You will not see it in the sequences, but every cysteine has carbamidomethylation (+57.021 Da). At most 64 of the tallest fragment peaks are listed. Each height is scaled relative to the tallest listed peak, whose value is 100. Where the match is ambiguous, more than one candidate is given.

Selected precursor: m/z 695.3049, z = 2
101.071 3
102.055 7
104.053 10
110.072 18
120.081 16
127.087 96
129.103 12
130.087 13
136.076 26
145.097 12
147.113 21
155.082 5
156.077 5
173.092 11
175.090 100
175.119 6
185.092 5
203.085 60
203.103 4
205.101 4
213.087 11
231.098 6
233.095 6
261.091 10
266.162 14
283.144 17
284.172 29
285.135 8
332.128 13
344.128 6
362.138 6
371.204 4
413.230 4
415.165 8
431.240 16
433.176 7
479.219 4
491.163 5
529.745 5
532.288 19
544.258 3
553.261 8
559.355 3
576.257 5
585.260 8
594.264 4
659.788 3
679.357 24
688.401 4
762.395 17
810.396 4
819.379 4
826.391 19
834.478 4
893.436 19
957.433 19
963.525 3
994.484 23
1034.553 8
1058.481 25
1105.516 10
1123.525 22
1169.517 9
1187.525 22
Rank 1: AMETMM[Oxidation]FTFHK
How sure: fair
Close rivals: AMETM[Oxidation]MFTFHK - speculative
The doubt is over which residue is modified.
Protein's organism: Homo sapiens
Fragment assignments (best match): 102.055 = Imm-E | 104.053 = Imm-M | 110.072 = Imm-H | 120.081 = Imm-F | 129.103 = y1-H2O+ | 130.087 = y1-NH3+ | 147.113 = y1+ | 175.090 = a2+ | 203.085 = b2+ | 203.103 = ET-CO internal | 205.101 = TM-CO internal | 213.087 = ET-H2O internal | 231.098 = ET internal | 233.095 = TM internal | 261.091 = ME internal | 266.162 = y2-H2O+ | 284.172 = y2+ | 285.135 = FH internal | 332.128 = b3+ | 344.128 = MET-H2O internal | 362.138 = MET internal | 413.230 = y3-H2O+ | 415.165 = b4-H2O+ | 431.240 = y3+ | 433.176 = b4+ | 479.219 = y7++ | 529.745 = y8++ | 532.288 = y4+ | 585.260 = y9-H2O++ | 594.264 = y9++ | 659.788 = y10++ | 679.357 = y5+ | 762.395 = y6-CH4SO+ | 826.391 = y6+ | 893.436 = y7-CH4SO+ | 957.433 = y7+ | 994.484 = y8-CH4SO+ | 1058.481 = y8+ | 1123.525 = y9-CH4SO+ | 1169.517 = y9-H2O+ | 1187.525 = y9+

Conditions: Material from Homo sapiens was analysed. Ion dissociation was performed by HCD.